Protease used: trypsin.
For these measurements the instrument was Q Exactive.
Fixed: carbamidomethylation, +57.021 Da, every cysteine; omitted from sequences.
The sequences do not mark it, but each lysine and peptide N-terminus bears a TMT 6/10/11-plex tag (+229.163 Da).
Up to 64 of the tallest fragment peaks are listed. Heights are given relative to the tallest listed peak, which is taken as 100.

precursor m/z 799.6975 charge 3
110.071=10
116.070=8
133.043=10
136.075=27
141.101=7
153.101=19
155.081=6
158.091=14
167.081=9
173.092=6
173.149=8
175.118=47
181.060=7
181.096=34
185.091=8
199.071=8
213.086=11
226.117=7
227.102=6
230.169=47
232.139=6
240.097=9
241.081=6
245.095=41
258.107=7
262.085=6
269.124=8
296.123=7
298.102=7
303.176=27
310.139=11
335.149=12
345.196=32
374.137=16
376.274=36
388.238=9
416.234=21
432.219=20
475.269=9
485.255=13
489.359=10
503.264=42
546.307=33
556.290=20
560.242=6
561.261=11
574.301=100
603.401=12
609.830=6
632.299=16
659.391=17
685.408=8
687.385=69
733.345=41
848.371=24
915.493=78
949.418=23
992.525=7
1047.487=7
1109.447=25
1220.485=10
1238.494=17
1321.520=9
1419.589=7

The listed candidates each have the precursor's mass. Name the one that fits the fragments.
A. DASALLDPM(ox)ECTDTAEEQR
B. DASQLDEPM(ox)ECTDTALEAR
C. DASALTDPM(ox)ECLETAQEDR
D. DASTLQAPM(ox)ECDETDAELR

DASALLDPM(ox)ECTDTAEEQR, choice A.

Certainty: 0.99
Annotation: 175.118 = y1 | 303.176 = y2 | 432.219 = y3 | 561.261 = y4 | 632.299 = y5 | 733.345 = y6 | 848.371 = y7 | 949.418 = y8 | 1109.447 = y9 | 1238.494 = y10 | 345.196 = b1 | 416.234 = b2 | 503.264 = b3 | 574.301 = b4 | 687.385 = b5 | 915.493 = b7 | 158.091 = y1-NH3 | 1220.485 = y10-H2O | 1321.520 = y11-CH4SO | 485.255 = b3-H2O | 556.290 = b4-H2O | 388.238 = a2 | 475.269 = a3 | 546.307 = a4 | 659.391 = a5 | 155.081 = int. TA-H2O | 173.092 = int. TA | 185.091 = int. DP-CO | 213.086 = int. DP | 240.097 = int. EQ-H2O | 245.095 = int. PM(ox) | 258.107 = int. EQ | 262.085 = int. CT | 374.137 = int. PM(ox)E | 133.043 = Imm-C(cam) | 230.169 = tag ion